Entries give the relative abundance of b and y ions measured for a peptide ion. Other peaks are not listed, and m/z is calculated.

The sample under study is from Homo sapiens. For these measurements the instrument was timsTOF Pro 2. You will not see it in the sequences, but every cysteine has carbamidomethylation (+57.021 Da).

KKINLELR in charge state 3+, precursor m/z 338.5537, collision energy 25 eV
(288.203,100) "y2"
(370.281,27) "b3"
(417.246,65) "y3"
(530.330,39) "y4"
(644.373,9) "y5"

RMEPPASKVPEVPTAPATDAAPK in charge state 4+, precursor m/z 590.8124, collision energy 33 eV
(386.240,15) "y4"
(417.191,33) "b3"
(514.244,47) "b4"
(547.295,36) "b10^2"
(611.816,74) "b11^2"
(673.352,86) "y7"
(682.334,100) "b6"
(769.366,39) "b7"
(770.404,64) "y8"
(841.441,15) "y9"
(996.530,53) "b9"

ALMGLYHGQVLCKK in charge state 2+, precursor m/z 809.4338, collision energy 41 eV
(275.208,41) "y2"
(373.190,70) "b4"
(435.238,51) "y3"
(486.274,61) "b5"
(548.323,100) "y4"
(647.391,30) "y5"
(649.338,32) "b6"
(786.397,15) "b7"
(832.471,47) "y7"
(969.530,46) "y8"
(971.477,65) "b9"
(1070.545,47) "b10"
(1132.593,38) "y9"
(1183.629,76) "b11"
(1245.677,47) "y10"
(1302.699,28) "y11"
(1343.660,66) "b12"
(1433.739,36) "y12"

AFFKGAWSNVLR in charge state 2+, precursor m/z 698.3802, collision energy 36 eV
(288.203,67) "y2"
(501.314,25) "y4"
(551.298,11) "b5"
(588.346,43) "y5"
(622.335,62) "b6"
(774.426,9) "y6"
(845.463,33) "y7"
(902.484,100) "y8"
(1009.489,35) "b9"
(1030.579,38) "y9"
(1177.648,28) "y10"

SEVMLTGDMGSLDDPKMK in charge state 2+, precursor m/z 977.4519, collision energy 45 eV
(447.191,100) "b4"
(503.301,48) "y4"
(560.275,10) "b5"
(661.323,10) "b6"
(733.355,38) "y6"
(1236.560,25) "y11"
(1293.581,13) "y12"
(1394.629,38) "y13"
(1507.713,10) "y14"

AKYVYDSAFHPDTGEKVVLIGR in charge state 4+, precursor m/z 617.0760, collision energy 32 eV
(232.140,25) "y2"
(345.224,40) "y3"
(457.295,25) "y8^2"
(458.309,32) "y4"
(462.271,17) "b4"
(536.330,7) "y10^2"
(557.377,100) "y5"
(625.334,9) "b5"
(640.309,15) "b11^2"
(642.370,27) "y12^2"
(656.445,39) "y6"
(710.899,14) "y13^2"
(748.346,8) "b13^2"
(784.433,7) "y14^2"
(784.540,7) "y7"
(863.468,15) "y16^2"
(913.583,19) "y8"
(920.981,46) "y17^2"
(970.604,9) "y9"
(1002.513,47) "y18^2"
(1004.494,8) "b18^2"
(1071.652,7) "y10"
(1182.558,45) "b10"
(1186.679,7) "y11"
(1283.732,26) "y12"
(1420.791,7) "y13"

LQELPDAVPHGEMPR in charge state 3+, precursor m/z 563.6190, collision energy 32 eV
(242.150,50) "b2"
(272.172,50) "y2"
(295.142,22) "y5^2"
(363.671,44) "y6^2"
(371.193,48) "b3"
(403.212,37) "y3"
(412.198,50) "y7^2"
(532.255,73) "y4"
(554.764,32) "y10^2"
(579.301,10) "b11^2"
(581.329,35) "b5"
(589.276,50) "y5"
(603.290,44) "y11^2"
(659.832,36) "y12^2"
(709.343,23) "b13^2"
(724.354,37) "y13^2"
(726.335,40) "y6"
(823.388,100) "y7"
(866.462,34) "b8"
(922.456,20) "y8"
(993.493,38) "y9"
(1108.520,19) "y10"
(1205.573,9) "y11"

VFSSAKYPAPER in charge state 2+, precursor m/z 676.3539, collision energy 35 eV
(334.176,55) "b3"
(492.245,11) "b5"
(569.304,47) "y5"
(732.367,34) "y6"
(783.404,12) "b7"
(860.462,100) "y7"
(1105.564,27) "y10"
(1177.589,25) "b11"

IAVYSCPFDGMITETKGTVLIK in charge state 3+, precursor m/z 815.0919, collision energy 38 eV
(260.197,25) "y2"
(284.197,44) "b3"
(373.281,8) "y3"
(447.260,8) "b4"
(472.349,46) "y4"
(494.806,16) "y9^2"
(534.292,28) "b5"
(545.329,46) "y10^2"
(573.397,27) "y5"
(601.871,54) "y11^2"
(630.419,8) "y6"
(695.902,44) "y13^2"
(753.416,7) "y14^2"
(758.513,7) "y7"
(826.950,37) "y15^2"
(859.561,25) "y8"
(875.476,100) "y16^2"
(955.492,40) "y17^2"
(986.463,25) "b18^2"
(988.604,35) "y9"
(999.008,57) "y18^2"
(1080.539,37) "y19^2"
(1089.651,22) "y10"
(1110.492,19) "b10"
(1130.074,42) "y20^2"
(1165.592,27) "y21^2"
(1202.735,8) "y11"
(1390.797,8) "y13"
(1505.824,9) "y14"